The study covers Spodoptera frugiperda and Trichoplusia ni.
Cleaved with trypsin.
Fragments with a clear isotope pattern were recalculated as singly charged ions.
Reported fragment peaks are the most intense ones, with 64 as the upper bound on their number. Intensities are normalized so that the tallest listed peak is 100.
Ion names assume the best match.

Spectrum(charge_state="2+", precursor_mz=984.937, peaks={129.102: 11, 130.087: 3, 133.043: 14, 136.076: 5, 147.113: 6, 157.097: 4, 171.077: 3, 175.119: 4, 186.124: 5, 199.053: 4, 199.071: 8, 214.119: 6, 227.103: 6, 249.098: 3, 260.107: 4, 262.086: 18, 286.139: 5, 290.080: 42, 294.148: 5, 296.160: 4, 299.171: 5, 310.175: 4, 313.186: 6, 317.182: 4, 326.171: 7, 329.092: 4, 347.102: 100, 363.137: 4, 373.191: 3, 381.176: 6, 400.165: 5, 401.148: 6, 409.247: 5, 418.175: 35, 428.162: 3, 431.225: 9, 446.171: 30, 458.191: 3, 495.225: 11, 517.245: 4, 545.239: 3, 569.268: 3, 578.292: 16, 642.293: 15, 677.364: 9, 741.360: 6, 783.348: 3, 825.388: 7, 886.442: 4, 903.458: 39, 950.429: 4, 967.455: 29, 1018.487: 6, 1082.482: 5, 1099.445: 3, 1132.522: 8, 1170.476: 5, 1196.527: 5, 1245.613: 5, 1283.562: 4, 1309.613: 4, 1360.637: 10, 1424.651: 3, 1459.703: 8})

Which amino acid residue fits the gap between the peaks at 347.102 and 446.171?
The difference is 99.069, which corresponds to valine (V), residue mass 99.068.

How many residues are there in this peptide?
17 amino acid residues.

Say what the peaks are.
129.102  y(1)-H2O+
130.087  y(1)-NH3+
133.043  a(1)+
147.113  y(1)+
157.097  internal-GV
227.103  internal-PE
262.086  a(2)+
286.139  internal-EGV
290.080  b(2)+
294.148  y(2)+
317.182  y(3)-CH4SO+
326.171  internal-PEV
329.092  b(3)-H2O+
347.102  b(3)+
381.176  y(3)+
418.175  a(4)+
428.162  b(4)-H2O+
431.225  y(4)-CH4SO+
446.171  b(4)+
458.191  internal-DLND
495.225  y(4)+
517.245  a(5)+
545.239  b(5)+
578.292  y(5)-CH4SO+
642.293  y(5)+
677.364  y(6)-CH4SO+
741.360  y(6)+
903.458  y(8)-CH4SO+
950.429  y(8)-NH3+
967.455  y(8)+
1018.487  y(9)-CH4SO+
1082.482  y(9)+
1132.522  y(10)-CH4SO+
1196.527  y(10)+
1245.613  y(11)-CH4SO+
1309.613  y(11)+
1360.637  y(12)-CH4SO+
1459.703  y(13)-CH4SO+

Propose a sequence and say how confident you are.
1) C(cam)EGVVDLNDPEVFNSM(ox)K (prob. 99%)

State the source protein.
Receptor-mediated endocytosis protein 6 homolog isoform X1 (LOC118263073, A0A9R0EWY9, Spodoptera frugiperda), residues 1263 to 1279.

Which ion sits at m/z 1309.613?
The peak at m/z 1309.613 comes from y(11)+, that is, the last 11 residues (LNDPEVFNSMK), charge 1+.